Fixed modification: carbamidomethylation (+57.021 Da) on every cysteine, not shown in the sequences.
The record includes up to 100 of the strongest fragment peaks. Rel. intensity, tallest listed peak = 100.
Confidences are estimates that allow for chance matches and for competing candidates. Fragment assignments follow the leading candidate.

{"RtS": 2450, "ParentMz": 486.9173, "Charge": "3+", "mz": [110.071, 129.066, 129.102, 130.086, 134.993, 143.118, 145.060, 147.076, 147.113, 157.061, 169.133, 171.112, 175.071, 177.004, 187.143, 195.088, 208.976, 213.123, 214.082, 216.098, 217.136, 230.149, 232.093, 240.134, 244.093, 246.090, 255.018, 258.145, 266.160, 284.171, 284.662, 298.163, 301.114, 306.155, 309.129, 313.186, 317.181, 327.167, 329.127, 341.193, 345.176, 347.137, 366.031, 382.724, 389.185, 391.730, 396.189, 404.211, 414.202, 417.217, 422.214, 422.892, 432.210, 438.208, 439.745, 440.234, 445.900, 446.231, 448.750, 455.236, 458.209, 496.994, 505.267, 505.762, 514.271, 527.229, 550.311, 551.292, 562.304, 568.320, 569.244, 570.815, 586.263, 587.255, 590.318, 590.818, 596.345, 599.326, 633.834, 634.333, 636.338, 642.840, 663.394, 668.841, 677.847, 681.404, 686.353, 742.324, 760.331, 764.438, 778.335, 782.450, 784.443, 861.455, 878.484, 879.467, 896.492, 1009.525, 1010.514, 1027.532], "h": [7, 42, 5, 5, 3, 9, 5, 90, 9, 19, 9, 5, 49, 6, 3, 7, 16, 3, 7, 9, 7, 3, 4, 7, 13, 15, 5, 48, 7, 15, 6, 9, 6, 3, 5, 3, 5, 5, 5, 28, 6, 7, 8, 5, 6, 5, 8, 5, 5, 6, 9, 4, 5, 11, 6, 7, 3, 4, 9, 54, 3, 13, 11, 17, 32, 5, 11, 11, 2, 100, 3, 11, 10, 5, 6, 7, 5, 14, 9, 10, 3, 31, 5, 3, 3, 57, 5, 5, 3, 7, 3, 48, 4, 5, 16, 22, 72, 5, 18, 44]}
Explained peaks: 110.071: H immonium, 129.102: y1-H2O, 130.086: y1-NH3, 143.118: internal-GL-CO, 145.060: internal-SG, 147.076: a2, 147.113: y1, 157.061: b2-H2O, 171.112: internal-GL, 175.071: b2, 195.088: internal-GH, 214.082: internal-SSG-H2O, 216.098: internal-NT, 232.093: internal-SSG, 240.134: internal-SGL-H2O, 244.093: b3-H2O, 246.090: internal-MN, 258.145: internal-SGL, 266.160: y2-H2O, 284.171: y2, 284.662: y5^2, 301.114: b4-H2O, 309.129: internal-NGH, 329.127: internal-MNT-H2O, 341.193: y3, 345.176: internal-SSGL, 347.137: internal-MNT, 382.724: y7-H2O^2, 389.185: internal-SGLM, 391.730: y7^2, 404.211: a5, 414.202: b5-H2O, 422.214: internal-LNGH, 432.210: b5, 438.208: y4-NH3, 439.745: y8-H2O^2, 440.234: y8-NH3^2, 448.750: y8^2, 455.236: y4, 505.267: y9-H2O^2, 505.762: y9-NH3^2, 514.271: y9^2, 551.292: y5-NH3, 562.304: y10-NH3^2, 568.320: y5, 570.815: y10^2, 590.318: y11-H2O^2, 590.818: y11-H2O^2 13C, 599.326: y11^2, 633.834: y12-H2O^2, 634.333: y12-H2O^2 13C, 642.840: y12^2, 677.847: y13-NH3^2, 681.404: y6, 686.353: y13^2, 760.331: b8-H2O, 764.438: y7-H2O, 778.335: b8, 782.450: y7, 878.484: y8-H2O, 879.467: y8-NH3, 896.492: y8, 1009.525: y9-H2O, 1010.514: y9-NH3, 1027.532: y9
Possible peptides:
1) SSSGLMNTLLNGHK - almost certain
PTMs: none; Molecular formula: C60H103N19O21S; Calculated mass: 1457.7297 Da; Share of listed intensity explained: 82%; Cleavages seen: 13 of 13; Measured neutral mass: 1457.730 Da; Residues the ladder does not order: none

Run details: This one is from Homo sapiens. Fragmented by HCD.